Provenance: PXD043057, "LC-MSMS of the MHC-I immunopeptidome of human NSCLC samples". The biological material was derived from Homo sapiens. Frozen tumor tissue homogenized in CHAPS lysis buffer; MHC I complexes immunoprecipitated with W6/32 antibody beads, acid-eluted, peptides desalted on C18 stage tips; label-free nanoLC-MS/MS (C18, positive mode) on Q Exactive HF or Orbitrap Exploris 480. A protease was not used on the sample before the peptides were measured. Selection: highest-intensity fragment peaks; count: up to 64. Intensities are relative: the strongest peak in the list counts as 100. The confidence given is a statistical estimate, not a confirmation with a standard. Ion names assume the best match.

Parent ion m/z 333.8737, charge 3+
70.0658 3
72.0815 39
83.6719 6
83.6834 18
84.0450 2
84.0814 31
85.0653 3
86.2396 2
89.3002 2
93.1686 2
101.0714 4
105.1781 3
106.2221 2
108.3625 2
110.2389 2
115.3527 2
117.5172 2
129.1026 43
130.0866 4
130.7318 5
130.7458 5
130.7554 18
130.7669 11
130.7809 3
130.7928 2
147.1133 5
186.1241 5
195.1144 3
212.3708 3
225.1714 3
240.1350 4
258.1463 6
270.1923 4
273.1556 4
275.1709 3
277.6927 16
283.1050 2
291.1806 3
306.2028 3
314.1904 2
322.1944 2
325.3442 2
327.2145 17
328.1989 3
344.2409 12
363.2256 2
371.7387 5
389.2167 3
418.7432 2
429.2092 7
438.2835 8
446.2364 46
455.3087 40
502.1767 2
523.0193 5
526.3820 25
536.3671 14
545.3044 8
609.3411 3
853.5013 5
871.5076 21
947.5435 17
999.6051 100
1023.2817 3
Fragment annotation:
- 999.6051: p
- 446.2364: y4
- 129.1026: y1-H2O
- 455.3087: b4
- 72.0815: imm(V)
- 84.0814: imm(K-NH3)
- 327.2145: b3
- 277.6927: b5^2+
- 536.3671: b5-H2O
- 545.3044: y5
- 438.2835: b4-NH3
- 429.2092: y4-NH3
- 258.1463: y2-NH3
- 853.5013: b8
- 147.1133: y1
- 270.1923: b2
- 101.0714: imm(Q)
- 130.0866: y1-NH3
- 273.1556: y5^2+
- 306.2028: b6^2+
- 195.1144: y3^2+
- 275.1709: y2
- 328.1989: p-NH3^3+
- 389.2167: y3
- 363.2256: b7^2+
- 418.7432: b8-NH3^2+
- 84.0450: imm(Q-NH3)
Top candidate: RIGKVGNQK
Confidence: 99%
Formula: C42H78N16O12
Matched intensity: 67%
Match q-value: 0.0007
Taxon: Homo sapiens
Measured neutral mass: 998.599 Da